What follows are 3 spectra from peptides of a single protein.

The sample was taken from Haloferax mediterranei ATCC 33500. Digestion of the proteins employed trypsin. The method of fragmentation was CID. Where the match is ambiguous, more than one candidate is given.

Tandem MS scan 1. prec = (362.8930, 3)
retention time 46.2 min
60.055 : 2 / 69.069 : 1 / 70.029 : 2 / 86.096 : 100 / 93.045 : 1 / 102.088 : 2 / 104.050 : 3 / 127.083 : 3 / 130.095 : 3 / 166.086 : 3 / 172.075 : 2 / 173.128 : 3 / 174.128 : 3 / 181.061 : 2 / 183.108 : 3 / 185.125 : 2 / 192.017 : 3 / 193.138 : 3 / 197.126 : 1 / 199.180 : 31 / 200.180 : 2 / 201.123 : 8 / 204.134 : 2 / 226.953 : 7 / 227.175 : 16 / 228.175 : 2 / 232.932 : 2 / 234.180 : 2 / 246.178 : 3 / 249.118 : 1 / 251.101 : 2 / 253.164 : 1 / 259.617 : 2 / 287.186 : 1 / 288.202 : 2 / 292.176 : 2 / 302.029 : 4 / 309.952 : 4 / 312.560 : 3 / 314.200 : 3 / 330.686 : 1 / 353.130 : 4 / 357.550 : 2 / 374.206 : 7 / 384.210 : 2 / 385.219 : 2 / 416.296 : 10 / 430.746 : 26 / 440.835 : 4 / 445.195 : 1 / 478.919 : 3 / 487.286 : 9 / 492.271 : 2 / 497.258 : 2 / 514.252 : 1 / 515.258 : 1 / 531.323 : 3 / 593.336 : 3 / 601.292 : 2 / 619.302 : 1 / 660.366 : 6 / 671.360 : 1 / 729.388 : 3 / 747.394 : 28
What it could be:
  LLISEDLRK: 90%
Labelled peaks: 86.096: imm L/I; 173.128: int(IS-CO); 199.180: a2; 201.123: int(IS); 227.175: b2; 330.686: y5++; 374.206: y6++; 385.219: int(DLR); 416.296: y3; 430.746: y7++; 445.195: int(ISED); 487.286: y8++; 531.323: y4; 660.366: y5; 671.360: b6; 729.388: y6-H2O; 747.394: y6

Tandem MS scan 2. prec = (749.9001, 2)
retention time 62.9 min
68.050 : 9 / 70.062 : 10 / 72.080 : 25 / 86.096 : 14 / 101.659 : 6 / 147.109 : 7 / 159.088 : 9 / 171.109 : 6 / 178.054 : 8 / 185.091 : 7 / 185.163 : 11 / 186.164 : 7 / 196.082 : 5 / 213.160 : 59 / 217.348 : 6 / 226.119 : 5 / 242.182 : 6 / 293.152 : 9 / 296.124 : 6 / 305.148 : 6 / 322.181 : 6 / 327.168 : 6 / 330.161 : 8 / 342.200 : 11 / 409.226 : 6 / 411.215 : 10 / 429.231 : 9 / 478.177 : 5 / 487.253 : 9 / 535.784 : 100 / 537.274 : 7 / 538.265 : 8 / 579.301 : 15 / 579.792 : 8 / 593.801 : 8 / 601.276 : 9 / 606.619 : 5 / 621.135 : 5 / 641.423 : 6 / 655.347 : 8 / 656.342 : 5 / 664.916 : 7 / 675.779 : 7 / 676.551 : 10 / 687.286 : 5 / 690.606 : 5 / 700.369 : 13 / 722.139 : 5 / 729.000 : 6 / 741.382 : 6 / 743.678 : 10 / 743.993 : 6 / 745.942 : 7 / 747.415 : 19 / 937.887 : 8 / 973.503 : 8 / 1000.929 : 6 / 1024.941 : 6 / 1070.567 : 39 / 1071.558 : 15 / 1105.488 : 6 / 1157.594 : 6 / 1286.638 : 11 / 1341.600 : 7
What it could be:
  VLESPPEPIQSFR: 99%
Labelled peaks: 72.080: imm V; 86.096: imm L/I; 185.091: int(SP); 185.163: a2; 213.160: b2; 342.200: b3; 409.226: y3; 429.231: b4; 487.253: y8++; 535.784: y9++; 537.274: y4; 579.301: y10++; 700.369: y12++; 741.382: precursor-NH3++; 747.415: y6; 973.503: y8; 1070.567: y9; 1157.594: y10; 1286.638: y11

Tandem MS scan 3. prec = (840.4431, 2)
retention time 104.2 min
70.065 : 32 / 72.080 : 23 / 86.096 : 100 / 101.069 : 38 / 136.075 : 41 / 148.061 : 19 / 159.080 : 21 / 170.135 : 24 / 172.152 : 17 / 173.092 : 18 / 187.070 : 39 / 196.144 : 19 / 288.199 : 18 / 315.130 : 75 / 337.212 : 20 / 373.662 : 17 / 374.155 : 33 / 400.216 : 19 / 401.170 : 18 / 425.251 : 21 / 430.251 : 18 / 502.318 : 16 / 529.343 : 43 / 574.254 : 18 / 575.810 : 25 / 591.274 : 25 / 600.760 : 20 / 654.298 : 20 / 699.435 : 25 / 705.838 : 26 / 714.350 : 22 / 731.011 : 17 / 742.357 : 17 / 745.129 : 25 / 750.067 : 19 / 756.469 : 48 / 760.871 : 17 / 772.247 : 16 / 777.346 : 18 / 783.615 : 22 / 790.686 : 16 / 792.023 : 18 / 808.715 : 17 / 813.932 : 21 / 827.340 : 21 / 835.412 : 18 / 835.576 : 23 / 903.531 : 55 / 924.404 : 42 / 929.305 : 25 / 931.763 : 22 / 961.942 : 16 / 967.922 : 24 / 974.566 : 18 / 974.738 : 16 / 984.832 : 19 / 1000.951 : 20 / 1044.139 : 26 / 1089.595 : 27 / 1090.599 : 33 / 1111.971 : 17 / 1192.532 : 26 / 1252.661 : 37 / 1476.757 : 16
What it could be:
  GEQLYDAFGGIAGILR: 99%
Labelled peaks: 86.096: imm L/I; 136.075: imm Y; 187.070: b2; 288.199: y2; 315.130: b3; 529.343: y5; 574.254: b5-NH3; 591.274: b5; 756.469: y8; 777.346: b7; 903.531: y9; 924.404: b8; 974.566: y10; 1089.595: y11; 1090.599: y11 isotope; 1252.661: y12; 1476.757: y14-NH3

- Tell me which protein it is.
  Peptide chain release factor subunit 1 (erf1, I3R1D6).

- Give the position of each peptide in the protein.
  VLESPPEPIQSFR (114-126), LLISEDLRK (320-328), GEQLYDAFGGIAGILR (394-409).

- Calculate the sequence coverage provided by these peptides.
  The sequence coverage is 38 of 414 residues, equal to 9%.